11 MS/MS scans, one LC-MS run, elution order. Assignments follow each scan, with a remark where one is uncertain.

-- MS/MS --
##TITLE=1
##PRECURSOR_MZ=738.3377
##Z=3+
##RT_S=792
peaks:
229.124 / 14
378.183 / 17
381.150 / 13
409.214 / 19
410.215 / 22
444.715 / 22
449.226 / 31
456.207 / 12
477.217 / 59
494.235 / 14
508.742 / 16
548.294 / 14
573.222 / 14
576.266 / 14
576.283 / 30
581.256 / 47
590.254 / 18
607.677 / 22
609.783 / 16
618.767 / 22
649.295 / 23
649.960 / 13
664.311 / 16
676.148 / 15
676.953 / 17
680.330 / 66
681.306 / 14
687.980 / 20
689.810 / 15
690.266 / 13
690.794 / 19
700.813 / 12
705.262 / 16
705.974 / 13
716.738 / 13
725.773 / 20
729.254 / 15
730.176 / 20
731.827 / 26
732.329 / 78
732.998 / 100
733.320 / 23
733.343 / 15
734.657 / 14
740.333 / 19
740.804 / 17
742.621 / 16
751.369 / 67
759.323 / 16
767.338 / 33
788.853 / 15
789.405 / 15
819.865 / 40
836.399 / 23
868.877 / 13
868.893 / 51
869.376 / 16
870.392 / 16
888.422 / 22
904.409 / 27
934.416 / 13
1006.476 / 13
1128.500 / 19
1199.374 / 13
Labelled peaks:
409.21	y3
444.72	y8 2+
477.22	b5
508.74	y10 2+
576.28	b6
581.26	y5
590.25	b12-H2O 2+
609.78	y12 2+
618.77	b13-H2O 2+
680.33	y6
681.31	y13-NH3 2+
689.81	y13 2+
731.83	b15 2+
732.33	precursor-H2O 3+
733.34	y7-H2O
751.37	y7
767.34	b16 2+
868.89	y17 2+
888.42	y8
904.41	y18 2+
Candidate: GPNHAVSTAC[+57.0215]TTGAHAVGDSFR, 90%
Modified residues: carbamidomethylation on C10
Order not shown by the fragments: G1-H4, S7-A9, G13-A14, G18-D19, S20-R22

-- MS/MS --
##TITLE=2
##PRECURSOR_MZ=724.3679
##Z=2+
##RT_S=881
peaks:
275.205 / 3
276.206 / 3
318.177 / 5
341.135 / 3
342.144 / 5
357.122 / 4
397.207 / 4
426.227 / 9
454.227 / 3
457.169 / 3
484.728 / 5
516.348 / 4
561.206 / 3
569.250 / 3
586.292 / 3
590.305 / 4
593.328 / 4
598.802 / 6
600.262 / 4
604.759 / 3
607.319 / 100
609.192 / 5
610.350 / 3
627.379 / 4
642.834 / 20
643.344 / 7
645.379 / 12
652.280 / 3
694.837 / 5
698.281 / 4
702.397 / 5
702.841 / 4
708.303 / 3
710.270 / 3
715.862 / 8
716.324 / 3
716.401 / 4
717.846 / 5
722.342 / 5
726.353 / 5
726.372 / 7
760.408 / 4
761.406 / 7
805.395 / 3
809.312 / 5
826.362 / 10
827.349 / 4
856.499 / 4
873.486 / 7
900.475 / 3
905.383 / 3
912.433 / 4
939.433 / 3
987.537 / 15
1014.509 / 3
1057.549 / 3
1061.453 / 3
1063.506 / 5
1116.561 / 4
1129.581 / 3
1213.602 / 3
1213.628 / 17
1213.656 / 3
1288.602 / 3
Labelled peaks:
275.21	y2
454.23	int PENL
516.35	y4
569.25	int PENLD
598.80	y10-NH3 2+
607.32	y10 2+
627.38	y5-H2O
642.83	y11 2+
645.38	y5
715.86	precursor-NH3 2+
760.41	y6
873.49	y7
987.54	y8
1116.56	y9
1213.66	y10
Candidate: YAPENLDEQIKK, 99%
Modified residues: none
Order not shown by the fragments: Q9-I10

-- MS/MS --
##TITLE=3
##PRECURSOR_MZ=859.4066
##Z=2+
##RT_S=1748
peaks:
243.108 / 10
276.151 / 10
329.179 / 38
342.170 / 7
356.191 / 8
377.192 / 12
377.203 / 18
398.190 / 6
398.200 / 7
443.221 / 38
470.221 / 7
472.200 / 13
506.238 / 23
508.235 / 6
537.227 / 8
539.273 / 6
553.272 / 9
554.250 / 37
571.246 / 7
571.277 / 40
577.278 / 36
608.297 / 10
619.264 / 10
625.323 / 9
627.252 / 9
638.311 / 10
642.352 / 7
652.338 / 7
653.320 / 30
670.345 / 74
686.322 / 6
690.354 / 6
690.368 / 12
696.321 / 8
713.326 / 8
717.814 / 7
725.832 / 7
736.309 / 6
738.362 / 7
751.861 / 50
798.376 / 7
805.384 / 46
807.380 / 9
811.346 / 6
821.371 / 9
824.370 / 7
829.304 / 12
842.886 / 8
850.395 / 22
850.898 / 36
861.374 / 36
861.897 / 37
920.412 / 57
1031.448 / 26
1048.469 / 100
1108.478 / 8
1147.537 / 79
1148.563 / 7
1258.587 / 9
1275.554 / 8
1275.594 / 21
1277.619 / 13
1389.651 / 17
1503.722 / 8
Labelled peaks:
243.11	int NQ
276.15	y2
329.18	b3
356.19	int QLN
377.20	y3
443.22	b4
472.20	int QDDL
506.24	y4
553.27	b5-H2O
554.25	b5-NH3
571.28	b5
577.28	y5
642.35	a6
652.34	b6-H2O
653.32	b6-NH3
670.35	b6
686.32	y12-H2O 2+
690.37	y6
751.86	y13 2+
805.38	y7
807.38	y14-NH3 2+
850.40	precursor-H2O 2+
850.90	precursor-NH3 2+
920.41	y8
1031.45	y9-NH3
1048.47	y9
1147.54	y10
1275.59	y11
1389.65	y12
Candidate: SQLNQVQDDLAETEK, 99%
Modified residues: none
Order not shown by the fragments: S1-Q2, E14-K15

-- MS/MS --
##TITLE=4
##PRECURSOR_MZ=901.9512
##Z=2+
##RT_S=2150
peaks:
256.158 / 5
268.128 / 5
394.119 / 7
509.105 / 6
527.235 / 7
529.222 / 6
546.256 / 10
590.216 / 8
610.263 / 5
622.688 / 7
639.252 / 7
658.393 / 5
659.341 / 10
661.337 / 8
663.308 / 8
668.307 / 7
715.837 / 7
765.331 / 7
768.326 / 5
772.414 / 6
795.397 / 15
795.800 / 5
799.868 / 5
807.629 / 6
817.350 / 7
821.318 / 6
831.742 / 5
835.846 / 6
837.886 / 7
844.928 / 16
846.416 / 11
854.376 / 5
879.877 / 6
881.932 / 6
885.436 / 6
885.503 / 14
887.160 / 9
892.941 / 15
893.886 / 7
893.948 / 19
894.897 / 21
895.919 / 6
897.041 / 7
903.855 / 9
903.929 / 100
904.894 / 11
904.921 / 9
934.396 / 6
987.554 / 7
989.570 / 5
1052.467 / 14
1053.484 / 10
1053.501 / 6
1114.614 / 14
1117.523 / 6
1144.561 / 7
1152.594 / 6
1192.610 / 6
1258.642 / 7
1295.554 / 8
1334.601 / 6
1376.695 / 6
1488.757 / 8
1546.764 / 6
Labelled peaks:
529.22	y4-NH3
546.26	y4
590.22	b5
659.34	y5
772.41	y6
817.35	b7
885.50	y7
892.94	precursor-H2O 2+
1114.61	y9
1144.56	b10
1488.76	y12
Candidate: DKADC[+57.0215]VQTLLLDQQR, 99%
Modified residues: carbamidomethylation on C5
Order not shown by the fragments: D1-A3, D4-C5, D12-R15

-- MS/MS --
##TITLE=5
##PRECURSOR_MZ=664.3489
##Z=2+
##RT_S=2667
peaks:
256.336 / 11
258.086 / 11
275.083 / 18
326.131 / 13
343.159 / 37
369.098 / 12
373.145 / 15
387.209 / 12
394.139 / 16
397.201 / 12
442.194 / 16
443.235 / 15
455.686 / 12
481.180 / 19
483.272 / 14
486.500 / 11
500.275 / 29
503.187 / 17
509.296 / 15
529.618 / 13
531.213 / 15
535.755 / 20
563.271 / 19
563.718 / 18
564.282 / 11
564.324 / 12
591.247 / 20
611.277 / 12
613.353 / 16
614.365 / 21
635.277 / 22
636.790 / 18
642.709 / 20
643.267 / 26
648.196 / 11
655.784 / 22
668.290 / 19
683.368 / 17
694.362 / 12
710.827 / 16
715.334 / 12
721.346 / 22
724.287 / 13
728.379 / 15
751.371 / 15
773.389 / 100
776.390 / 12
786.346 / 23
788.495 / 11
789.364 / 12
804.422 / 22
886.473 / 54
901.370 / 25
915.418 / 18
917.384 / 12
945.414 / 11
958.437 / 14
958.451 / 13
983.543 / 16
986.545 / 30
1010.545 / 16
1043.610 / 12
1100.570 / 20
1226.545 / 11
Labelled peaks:
326.13	b3-NH3
343.16	b3
500.28	y4
613.35	y5
715.33	b6
773.39	y6
886.47	y7
1100.57	y9
Candidate: INDVIC[+57.0215]LPVER, 99%
Modified residues: carbamidomethylation on C6
Order not shown by the fragments: I1-N2, P8-R11

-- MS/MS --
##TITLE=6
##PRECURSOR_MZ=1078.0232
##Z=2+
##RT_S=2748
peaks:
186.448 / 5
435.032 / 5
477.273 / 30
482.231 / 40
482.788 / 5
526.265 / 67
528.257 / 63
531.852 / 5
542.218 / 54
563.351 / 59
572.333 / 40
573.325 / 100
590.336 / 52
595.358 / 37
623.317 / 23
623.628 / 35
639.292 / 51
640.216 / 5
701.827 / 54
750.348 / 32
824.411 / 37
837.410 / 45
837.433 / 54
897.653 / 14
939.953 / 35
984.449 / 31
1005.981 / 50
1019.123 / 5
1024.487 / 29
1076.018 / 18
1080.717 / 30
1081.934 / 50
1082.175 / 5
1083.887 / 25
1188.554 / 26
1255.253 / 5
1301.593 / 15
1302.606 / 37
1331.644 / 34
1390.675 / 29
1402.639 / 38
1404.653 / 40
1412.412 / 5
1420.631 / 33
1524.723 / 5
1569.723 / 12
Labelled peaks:
477.27	b4
542.22	int YTNY
639.29	y5
701.83	y12 2+
824.41	y7
939.95	y16 2+
1024.49	y9
1301.59	y11
1331.64	b11
1402.64	y12
Candidate: YLSLIYTNYEAGKDDYVK, 60% / YISLIYTNYEAGKDDYVK, 30%

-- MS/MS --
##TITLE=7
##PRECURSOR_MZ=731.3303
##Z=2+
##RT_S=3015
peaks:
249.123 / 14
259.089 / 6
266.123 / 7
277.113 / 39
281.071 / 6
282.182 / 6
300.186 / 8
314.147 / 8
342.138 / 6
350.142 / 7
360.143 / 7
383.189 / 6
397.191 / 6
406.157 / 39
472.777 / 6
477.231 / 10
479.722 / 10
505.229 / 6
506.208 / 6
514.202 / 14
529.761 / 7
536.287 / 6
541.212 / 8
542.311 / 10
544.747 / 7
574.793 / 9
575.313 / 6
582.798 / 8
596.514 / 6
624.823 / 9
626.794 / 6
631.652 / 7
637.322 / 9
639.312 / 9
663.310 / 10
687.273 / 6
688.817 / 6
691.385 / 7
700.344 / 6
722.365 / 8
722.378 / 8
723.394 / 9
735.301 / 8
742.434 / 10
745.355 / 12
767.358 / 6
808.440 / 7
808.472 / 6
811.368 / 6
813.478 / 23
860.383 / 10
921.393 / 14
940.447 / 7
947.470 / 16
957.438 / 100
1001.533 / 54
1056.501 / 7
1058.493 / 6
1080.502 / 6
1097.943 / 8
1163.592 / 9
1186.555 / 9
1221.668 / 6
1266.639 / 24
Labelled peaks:
249.12	a2
277.11	b2
406.16	b3
477.23	a4
505.23	b4
745.36	y5
860.38	y6
957.44	y7
1056.50	y8
Candidate: FEEVPDYMYLR, 90%
Modified residues: none
Order not shown by the fragments: F1-E2, Y7-R11

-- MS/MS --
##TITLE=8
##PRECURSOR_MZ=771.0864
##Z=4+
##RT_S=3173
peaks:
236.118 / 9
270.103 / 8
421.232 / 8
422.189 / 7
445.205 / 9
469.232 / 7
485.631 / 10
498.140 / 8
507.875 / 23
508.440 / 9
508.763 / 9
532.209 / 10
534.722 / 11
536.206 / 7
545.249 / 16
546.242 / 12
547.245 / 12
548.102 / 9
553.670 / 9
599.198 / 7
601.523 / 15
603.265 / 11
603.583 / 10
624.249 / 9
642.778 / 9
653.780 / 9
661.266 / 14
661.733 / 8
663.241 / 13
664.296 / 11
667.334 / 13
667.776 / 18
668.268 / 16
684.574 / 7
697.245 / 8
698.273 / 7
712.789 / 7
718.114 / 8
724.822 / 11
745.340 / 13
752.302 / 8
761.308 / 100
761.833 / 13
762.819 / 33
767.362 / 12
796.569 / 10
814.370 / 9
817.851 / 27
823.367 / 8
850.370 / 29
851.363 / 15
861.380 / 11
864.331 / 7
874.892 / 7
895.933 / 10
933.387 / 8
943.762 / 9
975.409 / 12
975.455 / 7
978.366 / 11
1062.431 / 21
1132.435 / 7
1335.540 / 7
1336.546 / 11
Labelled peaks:
270.10	int PDG
422.19	y7-NH3 2+
507.88	y13 3+
536.21	b4
545.25	y4
603.27	b10 2+
664.30	b5
667.78	b11 2+
712.79	y12 2+
752.30	y13-H2O 2+
761.31	y13 2+
817.85	y14 2+
850.37	b7
975.41	y8
Candidate: SWFDKDAPEEEIIPDGYNDSLDTC[+57.0215]HK, 90%
Modified residues: carbamidomethylation on C24
Order not shown by the fragments: S1-D4, D6-A7, P8-E10, D15-N18, D19-D22, T23-K26

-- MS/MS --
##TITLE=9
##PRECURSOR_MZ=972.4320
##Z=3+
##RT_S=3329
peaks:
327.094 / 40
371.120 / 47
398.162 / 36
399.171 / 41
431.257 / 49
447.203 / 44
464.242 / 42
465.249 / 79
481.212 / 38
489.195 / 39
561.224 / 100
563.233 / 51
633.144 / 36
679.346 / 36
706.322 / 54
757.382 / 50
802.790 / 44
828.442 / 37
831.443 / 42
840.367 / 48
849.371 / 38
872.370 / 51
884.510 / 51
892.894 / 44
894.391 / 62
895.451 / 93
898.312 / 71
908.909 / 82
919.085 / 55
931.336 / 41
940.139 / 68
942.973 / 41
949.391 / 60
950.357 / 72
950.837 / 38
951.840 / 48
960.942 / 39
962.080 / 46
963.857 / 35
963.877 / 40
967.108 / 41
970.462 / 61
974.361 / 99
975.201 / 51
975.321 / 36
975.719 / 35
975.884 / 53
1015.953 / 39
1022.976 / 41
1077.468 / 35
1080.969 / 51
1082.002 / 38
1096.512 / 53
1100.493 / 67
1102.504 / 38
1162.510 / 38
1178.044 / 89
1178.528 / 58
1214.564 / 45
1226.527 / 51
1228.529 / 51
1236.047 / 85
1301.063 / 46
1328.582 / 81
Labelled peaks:
464.24	y4
561.22	b5
706.32	y12 2+
872.37	b8
1080.97	b19 2+
1100.49	b10
1162.51	b20 2+
1178.04	y20 2+
1226.53	b21 2+
Candidate: YPGQDPVDLDIYQSSHMVDYQPYGK, 90%
Modified residues: none
Order not shown by the fragments: Y1-D5, P6-D8, L9-D10, I11-Q13, S14-D19, P22-K25

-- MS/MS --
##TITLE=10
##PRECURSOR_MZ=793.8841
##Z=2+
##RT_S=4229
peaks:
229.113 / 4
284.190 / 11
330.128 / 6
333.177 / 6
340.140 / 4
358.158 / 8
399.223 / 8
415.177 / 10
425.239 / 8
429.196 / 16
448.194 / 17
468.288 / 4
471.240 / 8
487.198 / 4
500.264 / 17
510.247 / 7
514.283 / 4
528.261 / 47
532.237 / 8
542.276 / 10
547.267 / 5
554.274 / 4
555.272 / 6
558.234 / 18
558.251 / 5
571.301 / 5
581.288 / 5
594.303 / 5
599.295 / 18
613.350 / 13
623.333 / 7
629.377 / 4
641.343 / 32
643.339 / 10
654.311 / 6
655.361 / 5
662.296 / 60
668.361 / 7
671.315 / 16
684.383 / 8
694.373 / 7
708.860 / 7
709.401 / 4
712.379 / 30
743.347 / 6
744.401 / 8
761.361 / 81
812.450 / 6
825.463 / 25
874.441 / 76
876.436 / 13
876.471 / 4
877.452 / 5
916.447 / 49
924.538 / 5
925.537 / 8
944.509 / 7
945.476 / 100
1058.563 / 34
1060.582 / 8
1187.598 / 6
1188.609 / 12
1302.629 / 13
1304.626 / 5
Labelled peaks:
229.11	b2
340.14	b3-H2O
358.16	b3
487.20	b4
542.28	y10-NH3 2+
558.23	b5
671.32	b6
916.45	y8
Candidate: DLEEALPALEEAMR, 90%
Modified residues: none
Order not shown by the fragments: D1-L2, P7-R14

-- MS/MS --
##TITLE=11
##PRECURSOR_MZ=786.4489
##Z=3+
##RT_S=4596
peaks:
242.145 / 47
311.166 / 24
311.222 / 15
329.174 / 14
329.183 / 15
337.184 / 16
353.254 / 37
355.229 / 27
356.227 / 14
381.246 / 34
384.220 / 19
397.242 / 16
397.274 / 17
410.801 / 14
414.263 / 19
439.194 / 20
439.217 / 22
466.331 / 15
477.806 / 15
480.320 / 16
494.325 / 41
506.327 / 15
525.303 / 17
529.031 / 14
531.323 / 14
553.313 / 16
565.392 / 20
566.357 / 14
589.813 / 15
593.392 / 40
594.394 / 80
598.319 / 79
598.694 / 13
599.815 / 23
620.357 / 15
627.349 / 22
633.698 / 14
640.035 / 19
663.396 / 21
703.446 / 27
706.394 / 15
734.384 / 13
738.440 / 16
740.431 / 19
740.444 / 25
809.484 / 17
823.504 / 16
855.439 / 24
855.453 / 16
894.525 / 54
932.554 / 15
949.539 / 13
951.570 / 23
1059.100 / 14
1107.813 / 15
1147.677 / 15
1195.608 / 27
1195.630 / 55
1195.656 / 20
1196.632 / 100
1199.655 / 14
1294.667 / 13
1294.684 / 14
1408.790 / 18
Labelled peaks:
242.15	b3
355.23	b4
381.25	int PVAL
397.24	int LVPS
397.27	int VALL
494.33	int PVALL
589.81	y11-NH3 2+
593.39	int PVALLV
598.32	y11 2+
627.35	y5
740.44	y6
855.45	y7
894.53	y17 2+
932.55	b10-H2O
949.54	y18-H2O 2+
1195.66	y11
1294.68	y12
Candidate: AGLLSQPVALLVPSGVDLTTLHR, 90%
Modified residues: none
Order not shown by the fragments: A1-L3, S5-Q6, P7-L11, P13-V16, T19-R23

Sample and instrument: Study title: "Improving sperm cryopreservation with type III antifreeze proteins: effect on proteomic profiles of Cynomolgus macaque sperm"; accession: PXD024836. Digestion was done with trypsin. Spectra from timsTOF Pro.